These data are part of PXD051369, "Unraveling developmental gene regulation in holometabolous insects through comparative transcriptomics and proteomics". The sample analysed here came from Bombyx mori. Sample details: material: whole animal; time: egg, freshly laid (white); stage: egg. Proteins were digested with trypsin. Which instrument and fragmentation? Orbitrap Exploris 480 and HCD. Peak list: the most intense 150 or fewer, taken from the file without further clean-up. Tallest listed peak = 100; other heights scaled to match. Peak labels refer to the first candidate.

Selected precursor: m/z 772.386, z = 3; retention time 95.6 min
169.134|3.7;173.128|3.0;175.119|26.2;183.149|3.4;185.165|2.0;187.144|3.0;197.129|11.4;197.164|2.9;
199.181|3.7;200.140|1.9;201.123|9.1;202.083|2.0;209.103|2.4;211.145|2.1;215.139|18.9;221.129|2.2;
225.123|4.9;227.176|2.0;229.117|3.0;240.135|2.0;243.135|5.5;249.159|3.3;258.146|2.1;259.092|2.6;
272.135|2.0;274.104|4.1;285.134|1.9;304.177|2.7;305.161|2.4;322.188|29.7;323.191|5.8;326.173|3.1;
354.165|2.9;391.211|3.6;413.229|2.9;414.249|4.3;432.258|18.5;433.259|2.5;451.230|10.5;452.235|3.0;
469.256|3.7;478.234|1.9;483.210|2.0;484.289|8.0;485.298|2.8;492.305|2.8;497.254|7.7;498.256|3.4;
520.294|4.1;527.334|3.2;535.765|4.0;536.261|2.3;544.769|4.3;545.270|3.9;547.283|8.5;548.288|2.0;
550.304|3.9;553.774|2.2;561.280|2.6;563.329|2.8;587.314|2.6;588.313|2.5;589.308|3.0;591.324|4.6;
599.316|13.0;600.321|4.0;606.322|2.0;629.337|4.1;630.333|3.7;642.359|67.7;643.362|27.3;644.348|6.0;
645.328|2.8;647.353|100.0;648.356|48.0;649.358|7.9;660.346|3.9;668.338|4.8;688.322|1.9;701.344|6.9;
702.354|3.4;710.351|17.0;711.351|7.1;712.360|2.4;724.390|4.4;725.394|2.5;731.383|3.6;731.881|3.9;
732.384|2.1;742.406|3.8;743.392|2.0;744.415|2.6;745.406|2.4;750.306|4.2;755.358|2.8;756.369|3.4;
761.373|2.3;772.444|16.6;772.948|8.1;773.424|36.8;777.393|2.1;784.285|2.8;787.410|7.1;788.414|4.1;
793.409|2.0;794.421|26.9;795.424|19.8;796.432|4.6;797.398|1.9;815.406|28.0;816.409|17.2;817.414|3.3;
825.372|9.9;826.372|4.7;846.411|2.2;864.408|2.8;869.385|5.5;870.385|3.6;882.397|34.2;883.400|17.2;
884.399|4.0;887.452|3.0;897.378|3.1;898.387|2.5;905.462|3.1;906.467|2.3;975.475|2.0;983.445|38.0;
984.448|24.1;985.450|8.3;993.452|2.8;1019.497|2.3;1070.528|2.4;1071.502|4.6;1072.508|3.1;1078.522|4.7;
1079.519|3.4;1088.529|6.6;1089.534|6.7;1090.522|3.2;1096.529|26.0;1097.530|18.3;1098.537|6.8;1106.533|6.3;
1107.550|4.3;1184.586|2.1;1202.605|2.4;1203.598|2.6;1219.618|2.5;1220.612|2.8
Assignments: 983.445 y9, 882.397 y8, 175.119 y1, 1096.529 y10, 984.448 y9 M+1, 215.139 a2, 432.258 y4, 1097.530 y10 M+1, 883.400 y8 M+1, 710.351 y6, 825.372 y7, 547.283 y5, 985.450 y9 M+2, 711.351 y6 M+1, 1098.537 y10 M+2, 1089.534 b9-H2O M+1, 1088.529 b9-H2O, 1106.533 b9, 243.135 b2, 225.123 b2-H2O, 826.372 y7 M+1, 1078.522 y10-H2O, 724.390 b6-H2O, 414.249 y4-H2O, 544.769 b9-H2O++, 274.104 int TGD, 884.399 y8 M+2, 545.270 b9-H2O++ M+1, 742.406 b6, 1079.519 y10-H2O M+1, 905.462 b7, 887.452 b7-H2O, 354.165 b3-H2O, 1220.612 b10 M+1, 1203.598 b10-NH3 M+1, 433.259 y4 M+1, 725.394 b6-H2O M+1, 1219.618 b10, 1202.605 b10-NH3, 712.360 y6 M+2, 906.467 b7 M+1, 1019.497 b8, 553.774 b9++, 258.146 int SAV, 240.135 int SAV-H2O, 548.288 y5 M+1, 483.210 b4-H2O
Sequence: ELEEKLYNSILTGDYDSAVR
Reliability: very strong, 99%
Calculated mass: 2314.1329 Da; Observed mass: 2314.136 Da; Order not fixed by the main ion series: E1-L2, E3-L6, S17-V19